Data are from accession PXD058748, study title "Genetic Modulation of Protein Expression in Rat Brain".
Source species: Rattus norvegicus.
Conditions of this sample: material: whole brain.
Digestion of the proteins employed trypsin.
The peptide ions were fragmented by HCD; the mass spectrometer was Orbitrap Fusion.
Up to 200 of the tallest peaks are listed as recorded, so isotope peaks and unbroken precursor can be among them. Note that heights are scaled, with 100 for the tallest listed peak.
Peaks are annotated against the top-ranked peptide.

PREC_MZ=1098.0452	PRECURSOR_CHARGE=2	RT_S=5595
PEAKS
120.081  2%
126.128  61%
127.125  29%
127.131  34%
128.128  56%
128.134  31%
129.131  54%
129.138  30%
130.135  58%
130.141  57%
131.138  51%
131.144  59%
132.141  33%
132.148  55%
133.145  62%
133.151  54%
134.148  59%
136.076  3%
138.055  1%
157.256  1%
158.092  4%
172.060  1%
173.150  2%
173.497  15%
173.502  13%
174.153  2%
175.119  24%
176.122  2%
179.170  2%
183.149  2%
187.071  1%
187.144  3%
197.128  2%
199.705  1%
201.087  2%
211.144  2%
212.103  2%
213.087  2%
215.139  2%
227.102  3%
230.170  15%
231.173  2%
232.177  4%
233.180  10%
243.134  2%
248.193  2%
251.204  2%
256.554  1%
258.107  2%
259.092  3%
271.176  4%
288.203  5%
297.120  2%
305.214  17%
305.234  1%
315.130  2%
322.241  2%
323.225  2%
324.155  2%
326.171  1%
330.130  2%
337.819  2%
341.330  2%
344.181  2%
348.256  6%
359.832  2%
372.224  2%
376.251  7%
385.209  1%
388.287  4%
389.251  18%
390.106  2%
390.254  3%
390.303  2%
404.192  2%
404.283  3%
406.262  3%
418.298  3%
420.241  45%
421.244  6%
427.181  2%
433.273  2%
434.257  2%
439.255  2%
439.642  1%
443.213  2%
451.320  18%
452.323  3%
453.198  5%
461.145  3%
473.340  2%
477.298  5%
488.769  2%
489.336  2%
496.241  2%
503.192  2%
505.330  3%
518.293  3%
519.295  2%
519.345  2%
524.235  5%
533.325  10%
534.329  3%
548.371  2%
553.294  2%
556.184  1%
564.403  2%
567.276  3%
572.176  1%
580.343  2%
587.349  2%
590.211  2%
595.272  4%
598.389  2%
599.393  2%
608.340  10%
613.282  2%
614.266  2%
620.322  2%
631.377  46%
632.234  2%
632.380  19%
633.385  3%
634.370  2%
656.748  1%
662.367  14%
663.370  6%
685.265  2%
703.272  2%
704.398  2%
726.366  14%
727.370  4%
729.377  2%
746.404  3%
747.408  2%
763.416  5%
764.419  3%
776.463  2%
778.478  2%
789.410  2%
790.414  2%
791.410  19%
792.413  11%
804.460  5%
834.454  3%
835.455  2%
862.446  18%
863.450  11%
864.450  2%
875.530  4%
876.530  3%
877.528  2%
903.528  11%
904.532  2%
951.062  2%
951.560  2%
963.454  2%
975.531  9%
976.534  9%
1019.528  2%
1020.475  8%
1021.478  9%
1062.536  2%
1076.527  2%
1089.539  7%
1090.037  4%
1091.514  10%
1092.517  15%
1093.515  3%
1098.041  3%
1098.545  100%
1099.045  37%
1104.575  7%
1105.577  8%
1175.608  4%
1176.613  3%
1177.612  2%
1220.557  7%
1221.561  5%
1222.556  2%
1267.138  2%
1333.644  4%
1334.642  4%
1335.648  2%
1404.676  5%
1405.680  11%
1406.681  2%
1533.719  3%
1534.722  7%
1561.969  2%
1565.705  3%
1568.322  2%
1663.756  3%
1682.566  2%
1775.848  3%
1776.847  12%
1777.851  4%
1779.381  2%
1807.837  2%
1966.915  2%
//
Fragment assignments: 175.12: y1 +R; 288.20: y2 +L; 389.25: y3 +T; 518.29: y4 +E; 631.38: y5 +L; 746.40: y6 +D; 963.45: y8 +GC[+57.0215]; 1020.48: y9 +G; 1091.51: y10 +A; 1220.56: y11 +E; 1333.64: y12 +L; 1404.68: y13 +A; 1533.72: y14 +E; 1775.85: y16 +LE; 420.24: b1 +[+304.2071]-D; 533.33: b2 +L; 662.37: b3 +E; 791.41: b4 +E; 862.45: b5 +A; 975.53: b6 +L; 1104.58: b7 +E; 1175.61: b8 +A; 158.09: y1-NH3; 271.18: y2-NH3; 372.22: y3-NH3; 729.38: y6-NH3; 505.33: a2; 634.37: a3; 763.42: a4; 834.45: a5; 1089.54: p-NH3++; 1098.04: p++; 187.14: int(TL-CO); 197.13: int(TL-H2O); 201.09: int(EA); 215.14: int(TL); 243.13: int(LE); 258.11: int(EAG); 259.09: int(EE); 315.13: int(EAGG); 326.17: int(LET-H2O); 330.13: int(EEA); 344.18: int(LET); 385.21: int(ALEA); 390.11: int(GGC[+57.0215]D); 443.21: int(LEEA); 305.21: whole tag; 126.13: tag reporter; 127.13: tag reporter; 127.13: tag reporter; 128.13: tag reporter; 128.13: tag reporter; 129.13: tag reporter; 129.14: tag reporter; 130.14: tag reporter; 130.14: tag reporter; 131.14: tag reporter; 131.14: tag reporter; 132.14: tag reporter; 132.15: tag reporter; 133.15: tag reporter; 133.15: tag reporter; 134.15: tag reporter; 176.12: y1 isotope; 390.25: y3 isotope; 421.24: b1 isotope; 519.30: y4 isotope; 534.33: b2 isotope; 632.38: y5 isotope; 633.39: y5 2nd isotope; 663.37: b3 isotope; 747.41: y6 isotope; 764.42: a4 isotope; 792.41: b4 isotope; 835.46: a5 isotope; 863.45: b5 isotope; 864.45: b5 2nd isotope; 976.53: b6 isotope; 1021.48: y9 isotope; 1090.04: p-NH3++ isotope; 1105.58: b7 isotope; 1176.61: b8 isotope; 1177.61: b8 2nd isotope; 1221.56: y11 isotope; 1222.56: y11 2nd isotope; 1334.64: y12 isotope; 1335.65: y12 2nd isotope
Best candidate: [+304.2071]-DLEEALEAGGC[+57.0215]DLETLR (prob. 99%)
Formula: C85[13C]7H152N22[15N]2O35S
Monoisotopic mass: 2194.0748 Da
Mass error: +0.5 ppm
Share of listed intensity explained: 71%
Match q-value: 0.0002
From protein: TBC1 domain family member 23 (Tbc1d23, D4AAH9)
Protein positions: 21-37
Neutral mass: 2194.076 Da
Order taken from the database: G10-C11